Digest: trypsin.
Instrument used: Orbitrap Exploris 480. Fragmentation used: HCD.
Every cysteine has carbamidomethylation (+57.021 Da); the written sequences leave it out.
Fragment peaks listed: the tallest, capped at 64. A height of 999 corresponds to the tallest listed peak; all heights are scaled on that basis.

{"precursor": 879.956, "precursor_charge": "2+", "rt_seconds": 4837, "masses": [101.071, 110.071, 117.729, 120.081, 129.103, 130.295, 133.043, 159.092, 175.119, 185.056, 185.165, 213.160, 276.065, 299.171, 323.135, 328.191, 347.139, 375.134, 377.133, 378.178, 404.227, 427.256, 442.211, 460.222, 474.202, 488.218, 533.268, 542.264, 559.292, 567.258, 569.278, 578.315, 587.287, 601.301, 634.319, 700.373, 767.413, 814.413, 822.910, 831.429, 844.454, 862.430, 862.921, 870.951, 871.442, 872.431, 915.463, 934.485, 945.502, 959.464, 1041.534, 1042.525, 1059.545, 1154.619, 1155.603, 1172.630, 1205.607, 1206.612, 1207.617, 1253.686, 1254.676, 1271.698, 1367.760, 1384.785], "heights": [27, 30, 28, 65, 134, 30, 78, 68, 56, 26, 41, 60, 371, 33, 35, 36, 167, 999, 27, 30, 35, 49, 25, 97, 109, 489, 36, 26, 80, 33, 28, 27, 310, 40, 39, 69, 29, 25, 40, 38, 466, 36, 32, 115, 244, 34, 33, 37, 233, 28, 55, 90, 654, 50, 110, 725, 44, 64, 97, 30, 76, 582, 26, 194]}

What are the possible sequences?
* CDVIVINTPLTEQTR, 0.99

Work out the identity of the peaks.
imm(Q) 101.07
a1 133.04
y1 175.12
VI-CO internal 185.17
VI internal 213.16
b2 276.07
a3 347.14
b3 375.13
y3 404.23
DVIV internal 427.26
a4 460.22
b4 488.22
y4 533.27
a5 559.29
b5-H2O 569.28
b5 587.29
y5 634.32
b6 700.37
b7 814.41
y7 844.45
prec-H2O++ 870.95
prec-NH3++ 871.44
b8 915.46
y8 945.50
y9-H2O 1041.53
y9-NH3 1042.53
y9 1059.55
y10-H2O 1154.62
y10-NH3 1155.60
y10 1172.63
y11-H2O 1253.69
y11-NH3 1254.68
y11 1271.70
y12-NH3 1367.76
y12 1384.79

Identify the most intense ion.
The peak at m/z 375.134 is the ion b3, which here means the first 3 residues (CDV), charge 1+.

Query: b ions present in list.
b2, b3, b4, b5, b6, b7 and b8.

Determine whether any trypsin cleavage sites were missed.
Zero.

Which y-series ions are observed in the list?
y1, y3, y4, y5, y7, y8, y9, y10, y11 and y12.